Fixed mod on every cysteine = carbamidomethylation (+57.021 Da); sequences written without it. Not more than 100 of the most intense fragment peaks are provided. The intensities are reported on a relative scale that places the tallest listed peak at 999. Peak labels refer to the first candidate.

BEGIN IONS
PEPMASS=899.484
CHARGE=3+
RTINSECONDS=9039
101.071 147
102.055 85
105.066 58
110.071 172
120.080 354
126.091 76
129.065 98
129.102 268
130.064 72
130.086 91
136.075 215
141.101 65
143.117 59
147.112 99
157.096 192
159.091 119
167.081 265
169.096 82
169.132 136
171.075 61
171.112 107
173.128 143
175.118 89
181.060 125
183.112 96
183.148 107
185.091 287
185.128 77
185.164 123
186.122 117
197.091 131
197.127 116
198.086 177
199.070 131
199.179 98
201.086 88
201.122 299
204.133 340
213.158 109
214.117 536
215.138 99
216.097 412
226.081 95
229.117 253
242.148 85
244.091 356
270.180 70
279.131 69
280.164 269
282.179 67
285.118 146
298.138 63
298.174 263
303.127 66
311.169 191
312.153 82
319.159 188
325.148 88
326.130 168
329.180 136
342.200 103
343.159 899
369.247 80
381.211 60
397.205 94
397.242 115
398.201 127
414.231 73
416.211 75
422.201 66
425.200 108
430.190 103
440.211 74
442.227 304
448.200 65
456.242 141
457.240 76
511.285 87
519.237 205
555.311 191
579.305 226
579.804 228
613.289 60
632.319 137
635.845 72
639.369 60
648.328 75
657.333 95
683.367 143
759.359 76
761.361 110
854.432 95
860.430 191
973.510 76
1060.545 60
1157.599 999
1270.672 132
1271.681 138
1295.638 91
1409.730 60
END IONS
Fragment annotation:
ion	m/z
y1	147.112
y2	204.133
y3	319.159
y4	448.200
y5	519.237
y6	632.319
y7	761.361
y8	860.430
y9	973.510
y10	1060.545
y11	1157.599
y11++	579.305
y12	1270.672
y12++	635.845
b2	214.117
b3	343.159
b4	442.227
b5	555.311
b7	683.367
y1-H2O	129.102
y1-NH3	130.086
y4-H2O	430.190
y8-NH3++	422.201
b2-NH3	197.091
b3-H2O	325.148
b3-NH3	326.130
b4-NH3	425.200
b14-NH3	1409.730
a2	186.122
a4	414.231
internal GA	129.065
internal IG-CO	143.117
internal PS-CO	157.096
internal PS-H2O	167.081
internal IG	171.112
internal LS-CO	173.128
internal LS-H2O	183.112
internal PS	185.091
internal LA	185.128
internal VI-CO	185.164
internal SQ-H2O	198.086
internal AE	201.086
internal LS	201.122
internal VI	213.158
internal SQ	216.097
internal NE-H2O	226.081
internal EV	229.117
internal QL	242.148
internal NE	244.091
internal VIG	270.180
internal LPS-H2O	280.164
internal SQS-H2O	285.118
internal LPS	298.174
internal SQS	303.127
internal SQL-H2O	311.169
internal SQL	329.180
internal EVI	342.200
internal PSIV	397.242
internal SQLS	416.211
internal NEVI	456.242
internal QLSQ	457.240
internal PSIVEL	639.369
Q immonium	101.071
E immonium	102.055
y11++ isotope	579.804
y12 isotope	1271.681
Interpretation: VNEVIGASQLSQSLLPSIVELAEDGK
ID confidence: 99%
Modified residues: none; Monoisotopic mass: 2695.4280 Da; Matched intensity: 77%; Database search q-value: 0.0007; Residues whose order the peaks leave open: V1-N2, G6-A7, S8-L14

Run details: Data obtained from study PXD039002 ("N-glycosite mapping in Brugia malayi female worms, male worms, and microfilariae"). In terms of species, the sample is from Brugia malayi. The sample: material: microfilariae; time: microfilariae; treatment: PNGase F deglycosylation in 18O water; extract: total tryptic peptides (no enrichment). Proteolysis was carried out with trypsin. These are HCD spectra acquired on Q Exactive.